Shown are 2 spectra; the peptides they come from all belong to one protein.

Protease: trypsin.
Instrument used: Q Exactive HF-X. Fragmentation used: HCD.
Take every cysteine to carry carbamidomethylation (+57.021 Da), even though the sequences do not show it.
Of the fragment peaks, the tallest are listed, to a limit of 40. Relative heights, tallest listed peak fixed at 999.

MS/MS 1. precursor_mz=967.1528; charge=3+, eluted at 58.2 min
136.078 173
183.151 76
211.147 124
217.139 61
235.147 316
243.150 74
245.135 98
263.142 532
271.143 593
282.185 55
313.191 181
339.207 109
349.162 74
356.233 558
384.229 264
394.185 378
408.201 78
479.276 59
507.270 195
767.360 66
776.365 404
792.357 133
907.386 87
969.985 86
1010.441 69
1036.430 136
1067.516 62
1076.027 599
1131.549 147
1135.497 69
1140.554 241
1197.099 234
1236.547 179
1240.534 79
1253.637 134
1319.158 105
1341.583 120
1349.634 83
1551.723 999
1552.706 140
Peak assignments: y7 at 792.357 | y8 +D at 907.386 | y9 +E at 1036.430 | y10 +V at 1135.497 | y11 +T at 1236.547 | y12 +I at 1349.634 | y17++ at 969.985 | y19++ +PD at 1076.027 | y20++ +E at 1140.554 | y21++ +I at 1197.099 | y22++ +L at 1253.637 | y23++ +M at 1319.158 | b2 +VY at 263.142 | b3 +M at 394.185 | b4 +L at 507.270 | y19-NH3++ at 1067.516 | y20-H2O++ at 1131.549 | b2-H2O at 245.135 | a2 at 235.147 | a4 at 479.276 | int(NK) at 243.150 | int(NKI) at 356.233 | int(YML) at 408.201 | imm Y at 136.078
Best candidate: VYMLIEPDLSFNKITVEDSASENER
Probability: 0.99
Probably co-isolated: AAAGIPLTTEFMSDYYGK/2 at m/z 967.98, with b4 at 271.143 | b5 at 384.229 | y8 at 1010.441 | y10 at 1240.534 | y11 at 1341.583 | y13 at 1551.723

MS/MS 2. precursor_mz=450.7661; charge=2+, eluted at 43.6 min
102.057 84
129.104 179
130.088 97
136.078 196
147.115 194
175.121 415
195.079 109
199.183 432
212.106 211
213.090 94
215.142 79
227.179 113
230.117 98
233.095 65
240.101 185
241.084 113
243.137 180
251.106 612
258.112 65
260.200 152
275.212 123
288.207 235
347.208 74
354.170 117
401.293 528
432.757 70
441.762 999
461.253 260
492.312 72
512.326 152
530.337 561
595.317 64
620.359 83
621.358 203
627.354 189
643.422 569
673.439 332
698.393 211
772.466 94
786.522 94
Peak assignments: y1 +R at 175.121 | y2 +I at 288.207 | y3 +L at 401.293 | y4 +E at 530.337 | y5 +L at 643.422 | y6 +E at 772.466 | b2 +QE at 258.112 | y4-H2O at 512.326 | b2-H2O at 240.101 | b2-NH3 at 241.084 | b3-NH3 at 354.170 | b5-H2O at 595.317 | a2 at 230.117 | precursor-H2O++ at 441.762 | int(LI-CO) at 199.183 | int(EL-CO) at 215.142 | int(LI) at 227.179 | int(EL) at 243.137 | imm E at 102.057
Best candidate: QELELIR
Probability: 0.99

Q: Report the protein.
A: Phosphoenolpyruvate-protein phosphotransferase (ptsP, A0AAW9K5H8, Carnobacterium maltaromaticum).

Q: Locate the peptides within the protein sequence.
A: VYMLIEPDLSFNKITVEDSASENER (19-43), QELELIR (53-59).

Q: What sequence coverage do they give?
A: Coverage: 32 of 573 residues, 6%.